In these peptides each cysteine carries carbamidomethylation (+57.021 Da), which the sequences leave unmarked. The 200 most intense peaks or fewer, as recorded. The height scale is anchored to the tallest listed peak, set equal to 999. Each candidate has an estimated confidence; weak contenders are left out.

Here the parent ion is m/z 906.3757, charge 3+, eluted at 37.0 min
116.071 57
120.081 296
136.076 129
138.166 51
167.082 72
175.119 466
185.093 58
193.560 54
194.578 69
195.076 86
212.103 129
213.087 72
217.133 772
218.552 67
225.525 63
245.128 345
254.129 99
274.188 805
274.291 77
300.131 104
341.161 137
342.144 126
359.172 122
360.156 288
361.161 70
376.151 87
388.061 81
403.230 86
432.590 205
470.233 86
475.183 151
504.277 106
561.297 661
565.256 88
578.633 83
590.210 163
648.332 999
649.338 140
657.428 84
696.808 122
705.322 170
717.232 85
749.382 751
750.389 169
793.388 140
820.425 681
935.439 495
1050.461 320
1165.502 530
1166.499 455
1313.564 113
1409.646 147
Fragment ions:
175.119 → y1
274.188 → y2
403.230 → y3
504.277 → y4
561.297 → y5
648.332 → y6
749.382 → y7
820.425 → y8
935.439 → y9
1050.461 → y10
1165.502 → y11
1409.646 → y13
705.322 → y13^2
212.103 → b2
359.172 → b3
696.808 → y13-NH3^2
195.076 → b2-NH3
341.161 → b3-H2O
342.144 → b3-NH3
217.133 → int(PF-CO)
245.128 → int(PF)
360.156 → int(PFD)
475.183 → int(PFDD)
590.210 → int(PFDDD)
120.081 → Imm-F
361.161 → int(PFD) 13C
649.338 → y6 13C
750.389 → y7 13C
1166.499 → y11 13C
Best candidate: NPFSSTDAN(deam)GDSNPFDDDATSGTEVR
Certainty: 80%
Other contenders: NPFSSTDANGDSN(deam)PFDDDATSGTEVR, 15%
Protein match: Protein kinase C and casein kinase substrate in neurons protein 2 (PACSIN2, Q9UNF0)

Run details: The material is from Homo sapiens. The method of fragmentation was HCD.